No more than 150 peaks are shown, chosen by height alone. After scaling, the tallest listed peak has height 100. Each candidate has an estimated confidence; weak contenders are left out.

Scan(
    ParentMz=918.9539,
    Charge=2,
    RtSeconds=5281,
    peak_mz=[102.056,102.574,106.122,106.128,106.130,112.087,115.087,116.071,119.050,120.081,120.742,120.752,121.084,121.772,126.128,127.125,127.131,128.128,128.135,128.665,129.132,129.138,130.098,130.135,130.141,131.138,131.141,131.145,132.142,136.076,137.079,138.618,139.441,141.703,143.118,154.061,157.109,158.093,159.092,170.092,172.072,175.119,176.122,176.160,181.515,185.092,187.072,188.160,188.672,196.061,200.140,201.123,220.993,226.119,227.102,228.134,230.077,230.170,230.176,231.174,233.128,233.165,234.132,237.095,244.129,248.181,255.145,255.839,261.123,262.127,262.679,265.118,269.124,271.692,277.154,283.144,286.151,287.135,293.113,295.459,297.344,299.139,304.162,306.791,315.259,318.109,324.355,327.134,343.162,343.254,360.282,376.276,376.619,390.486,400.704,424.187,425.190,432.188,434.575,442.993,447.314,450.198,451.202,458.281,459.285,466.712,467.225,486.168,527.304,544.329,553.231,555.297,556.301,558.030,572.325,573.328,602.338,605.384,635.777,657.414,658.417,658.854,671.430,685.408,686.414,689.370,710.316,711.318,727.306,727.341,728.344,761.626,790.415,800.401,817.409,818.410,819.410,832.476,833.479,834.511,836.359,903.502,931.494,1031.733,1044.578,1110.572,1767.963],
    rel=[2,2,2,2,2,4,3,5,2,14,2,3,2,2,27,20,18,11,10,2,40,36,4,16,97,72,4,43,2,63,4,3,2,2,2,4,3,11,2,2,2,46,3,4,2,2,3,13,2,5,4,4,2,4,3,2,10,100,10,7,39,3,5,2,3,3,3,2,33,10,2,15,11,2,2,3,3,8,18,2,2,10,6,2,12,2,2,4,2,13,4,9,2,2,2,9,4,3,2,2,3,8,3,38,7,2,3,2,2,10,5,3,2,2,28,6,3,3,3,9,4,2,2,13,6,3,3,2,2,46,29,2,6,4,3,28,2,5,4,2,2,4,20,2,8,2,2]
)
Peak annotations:
- whole tag, 230.170
- reporter, 130.141
- reporter, 131.138
- Imm-Y, 136.076
- y5, 727.341
- y1, 175.119
- reporter, 131.145
- reporter, 129.132
- b2, 458.281
- reporter, 129.138
- y5+i, 728.344
- b3, 572.325
- reporter, 126.128
- reporter, 127.125
- reporter, 127.131
- reporter, 130.135
- Imm-F, 120.081
- b4, 685.408
- b1, 343.254
- a1, 315.259
- y1-NH3, 158.093
- reporter, 128.128
- reporter, 128.135
- a3, 544.329
- a4, 657.414
- internal PYY, 424.187
- y3-NH3, 450.198
- y2-NH3, 287.135
- whole tag+i, 231.174
- b2+i, 459.285
- b3+i, 573.328
- y2, 304.162
- b4+i, 686.414
- b5, 832.476
- internal PYYE, 553.231
- a4+i, 658.417
- Imm-Y+i, 137.079
- b5+i, 833.479
- reporter, 131.141
- Imm-R-NH3, 112.087
- internal PYY+i, 425.190
- y3, 467.225
- y3-NH3+i, 451.202
- y2-H2O, 286.151
- y1+i, 176.122
- y1-H2O, 157.109
- b3-NH3, 555.297
- y5-NH3, 710.316
- Imm-E, 102.056
- b7, 1110.572
- internal DNI, 343.162
- Imm-F+i, 121.084
- reporter+i, 132.142
- y5-NH3+i, 711.318
First choice: (tmt)-IDNIFYDPYYER, 99%
Elemental formula: C84[13C]4H122N17[15N]O25; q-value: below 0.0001

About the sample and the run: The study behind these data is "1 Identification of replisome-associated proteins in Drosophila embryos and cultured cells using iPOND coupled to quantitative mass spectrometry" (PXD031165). The sample comes from Drosophila melanogaster. Recorded for this sample: material: whole embryos; time: 3-5 h after egg laying (post-MZT); extract: iPOND streptavidin pull-down of EdU-labelled nascent chromatin; multiplexed conditions: EdU pulse and thymidine chase replicates. Proteins were digested with trypsin. Acquired with HCD fragmentation.